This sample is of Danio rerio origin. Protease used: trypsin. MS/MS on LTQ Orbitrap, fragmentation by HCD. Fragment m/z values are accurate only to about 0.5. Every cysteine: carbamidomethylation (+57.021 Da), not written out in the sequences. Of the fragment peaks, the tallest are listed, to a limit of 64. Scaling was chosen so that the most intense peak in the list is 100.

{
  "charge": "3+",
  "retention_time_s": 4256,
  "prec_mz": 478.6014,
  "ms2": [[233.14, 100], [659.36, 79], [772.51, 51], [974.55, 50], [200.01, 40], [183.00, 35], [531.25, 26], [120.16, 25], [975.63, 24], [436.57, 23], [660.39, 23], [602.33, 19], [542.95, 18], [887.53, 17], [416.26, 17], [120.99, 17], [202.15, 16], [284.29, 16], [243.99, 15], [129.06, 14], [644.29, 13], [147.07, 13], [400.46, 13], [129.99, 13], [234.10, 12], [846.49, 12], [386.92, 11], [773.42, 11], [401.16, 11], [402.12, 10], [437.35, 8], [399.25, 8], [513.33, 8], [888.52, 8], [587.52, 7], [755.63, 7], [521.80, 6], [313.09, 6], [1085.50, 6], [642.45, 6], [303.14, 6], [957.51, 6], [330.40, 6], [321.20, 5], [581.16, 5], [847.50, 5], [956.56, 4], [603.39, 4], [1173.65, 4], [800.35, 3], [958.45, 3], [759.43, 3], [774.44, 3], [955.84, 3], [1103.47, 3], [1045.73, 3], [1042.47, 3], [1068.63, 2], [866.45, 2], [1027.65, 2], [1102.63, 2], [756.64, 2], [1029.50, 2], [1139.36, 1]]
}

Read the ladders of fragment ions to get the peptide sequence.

The precursor sits at m/z 478.6014 with charge 3+, so the neutral mass is 1432.782 Da.

The y series is read from the C-terminus and starts from water plus a proton (19.018):
y1 147.07: +128.05 = K/Q
y2 303.14: +156.07 = R
y3 416.26: +113.12 = L/I
y4 602.33: +186.07 = W
y5 659.36: +57.03 = G
y6 772.51: +113.15 = L/I
y7 887.53: +115.02 = D
y8 974.55: +87.02 = S
y9 1102.63: +128.08 = K/Q
y10 1173.65: +71.02 = A
MH+ exceeds the last y ion by 260.14, corresponding to a gap (could be E + M, or F + L/I, or L/I + M(+15.99), or P + Y, in either order)

What the steps support is [260.14 Da]A(K/Q)SDLGWLR(K/Q); they leave the rest open. Leu and Ile weigh the same, so both are written L.

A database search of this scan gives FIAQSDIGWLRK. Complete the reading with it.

260.14: FI, 260.152 by calculation
Whole peptide: calculated 1432.783 Da, measured 1432.782.

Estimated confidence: 0.99
Explained peaks: y1 = 147.07 | y2 = 303.14 | y3 = 416.26 | y4 = 602.33 | y5 = 659.36 | y5^2 = 330.40 | y6 = 772.51 | y6^2 = 386.92 | y7 = 887.53 | y8 = 974.55 | y9 = 1102.63 | y10 = 1173.65 | y10^2 = 587.52 | y1-H2O = 129.06 | y3-NH3 = 399.25 | y8-H2O = 956.56 | y8-NH3 = 957.51 | y9-NH3 = 1085.50 | y9-H2O^2 = 542.95 | a2 = 233.14 | y4 iso1 = 603.39 | y5 iso1 = 660.39 | y6 iso1 = 773.42 | y7 iso1 = 888.52 | y8-NH3 iso1 = 958.45 | y8 iso1 = 975.63